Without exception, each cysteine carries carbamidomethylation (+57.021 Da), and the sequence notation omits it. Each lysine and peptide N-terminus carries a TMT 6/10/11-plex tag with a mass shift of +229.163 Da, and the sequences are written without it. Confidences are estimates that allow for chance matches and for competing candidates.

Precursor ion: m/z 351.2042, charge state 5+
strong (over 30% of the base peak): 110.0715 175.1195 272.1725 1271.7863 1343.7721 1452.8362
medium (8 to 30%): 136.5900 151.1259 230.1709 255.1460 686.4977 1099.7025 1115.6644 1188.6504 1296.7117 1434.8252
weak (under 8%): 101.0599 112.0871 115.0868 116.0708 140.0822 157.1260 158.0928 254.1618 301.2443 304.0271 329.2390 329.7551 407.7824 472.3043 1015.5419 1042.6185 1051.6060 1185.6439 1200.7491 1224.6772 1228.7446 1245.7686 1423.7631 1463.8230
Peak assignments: {"110.0715": "imm H", "112.0871": "imm R-NH3", "136.5900": "y2 2+", "158.0928": "y1-NH3", "175.1195": "y1", "230.1709": "tag ion", "254.1618": "y2-H2O", "255.1460": "y2-NH3", "272.1725": "y2", "301.2443": "a1", "329.2390": "b1", "407.7824": "b3 2+", "472.3043": "b4 2+", "686.4977": "b2", "1099.7025": "b5", "1200.7491": "a6", "1228.7446": "b6", "1343.7721": "b7", "1423.7631": "y9"}
Top candidate: VKQEREDHPR
Estimated confidence: confident
Next best: none found
Modifications: only the fixed ones
Molecular formula: C69[13C]8H128N22[15N]2O22
Monoisotopic mass: 1750.9844 Da
Bonds covered: 9 of 9
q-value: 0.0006
Taxon: Homo sapiens
Neutral mass: 1750.985 Da
Order not shown by the fragments: none

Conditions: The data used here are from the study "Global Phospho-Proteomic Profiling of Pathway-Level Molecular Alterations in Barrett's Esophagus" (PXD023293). The sample material stems from Homo sapiens. The sample: material: esophageal biopsy; multiplexed: Barrett's esophagus, paired adjacent normal and non-Barrett's control biopsies. The proteins had been digested by trypsin. Acquisition instrument: Q Exactive HF-X. Where isotope peaks gave a fragment's charge, it was converted to its singly charged m/z.